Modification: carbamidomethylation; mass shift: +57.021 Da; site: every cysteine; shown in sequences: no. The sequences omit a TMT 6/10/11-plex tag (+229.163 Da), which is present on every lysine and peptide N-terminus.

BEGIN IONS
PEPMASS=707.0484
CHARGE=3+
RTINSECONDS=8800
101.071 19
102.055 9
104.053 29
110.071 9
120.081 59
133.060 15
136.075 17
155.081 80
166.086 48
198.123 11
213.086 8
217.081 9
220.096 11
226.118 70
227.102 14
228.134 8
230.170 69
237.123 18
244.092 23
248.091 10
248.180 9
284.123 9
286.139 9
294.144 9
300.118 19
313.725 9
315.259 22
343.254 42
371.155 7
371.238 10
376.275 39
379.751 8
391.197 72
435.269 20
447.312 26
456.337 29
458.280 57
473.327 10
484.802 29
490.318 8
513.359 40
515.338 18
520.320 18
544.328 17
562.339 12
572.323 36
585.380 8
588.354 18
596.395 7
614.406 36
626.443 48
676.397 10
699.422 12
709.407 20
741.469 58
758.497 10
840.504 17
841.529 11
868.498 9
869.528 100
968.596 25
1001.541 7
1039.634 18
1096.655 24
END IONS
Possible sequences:
* IIGLDQVAGMSETALPGAF (confidence 99%)
Modifications: only the fixed ones
Formula: C92[13C]4H156N21[15N]O29S
Monoisotopic mass: 2118.1234 Da
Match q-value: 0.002
From protein: Myosin-9 (Myh9, Q8VDD5)
Neutral mass: 2118.123 Da
Termini: one end was not made by the enzyme
Residues the ladder does not order: M10-L15
Ions assigned: 869.53 b6+; 155.08 int PG; 391.20 y4+; 226.12 int PGA; 230.17 whole tag; 120.08 F immonium; 741.47 b5+; 166.09 y1+; 626.44 b4+; 343.25 b1+; 513.36 b3+; 456.34 b2+; 104.05 M immonium; 968.60 b7+; 1096.66 b9+; 244.09 int DQ; 315.26 a1+; 101.07 Q immonium; 237.12 y2+; 1039.63 b8+; 841.53 a6+; 286.14 int GLD; 102.06 E immonium; 294.14 y3+; 217.08 int SE; 228.13 int QV

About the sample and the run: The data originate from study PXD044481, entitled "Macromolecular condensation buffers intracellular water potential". The sample comes from Mus musculus. Recorded for this sample: material: primary lung fibroblasts; tmt channels: control, hypoosmotic, hyperosmotic, low temperature, high temperature (duplicates) mixed in one run. The proteins were cleaved with trypsin. Fragment spectra were generated by HCD and measured on Q Exactive.